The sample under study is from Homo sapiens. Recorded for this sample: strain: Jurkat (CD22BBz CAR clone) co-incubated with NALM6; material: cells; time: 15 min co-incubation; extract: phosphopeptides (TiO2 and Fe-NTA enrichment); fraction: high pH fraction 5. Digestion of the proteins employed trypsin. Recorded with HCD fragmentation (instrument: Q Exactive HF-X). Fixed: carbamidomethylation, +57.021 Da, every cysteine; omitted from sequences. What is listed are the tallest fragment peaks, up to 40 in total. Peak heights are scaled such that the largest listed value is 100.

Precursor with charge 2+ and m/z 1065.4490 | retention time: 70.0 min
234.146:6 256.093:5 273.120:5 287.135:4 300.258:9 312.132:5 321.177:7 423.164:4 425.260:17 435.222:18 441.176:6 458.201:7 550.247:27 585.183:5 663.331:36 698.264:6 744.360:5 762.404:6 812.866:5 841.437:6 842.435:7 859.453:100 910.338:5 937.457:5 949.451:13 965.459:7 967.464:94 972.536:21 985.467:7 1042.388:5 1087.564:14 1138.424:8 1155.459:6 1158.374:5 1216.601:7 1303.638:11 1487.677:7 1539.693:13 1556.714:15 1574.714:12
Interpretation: NGTGQSS[+79.9663]DSEDLPVLDNSSK [75%] or NGTGQS[+79.9663]SDSEDLPVLDNSSK [20%]
Localization is not certain.
From protein: AT-rich interactive domain-containing protein 4A (ARID4A, P29374)
Labelled peaks, assuming the first:
y2 234.15
b3-NH3 256.09
b3 273.12
internal TGQ 287.14
b4-H2O 312.13
y3 321.18
y4 435.22
b5-NH3 441.18
b5 458.20
y5 550.25
y6 663.33
y7 762.40
y8-H2O 841.44
y8-NH3 842.44
y8 859.45
y9 972.54
y10 1087.56
y11 1216.60
y12 1303.64
y14-H3PO4 1487.68
y15-H3PO4 1574.71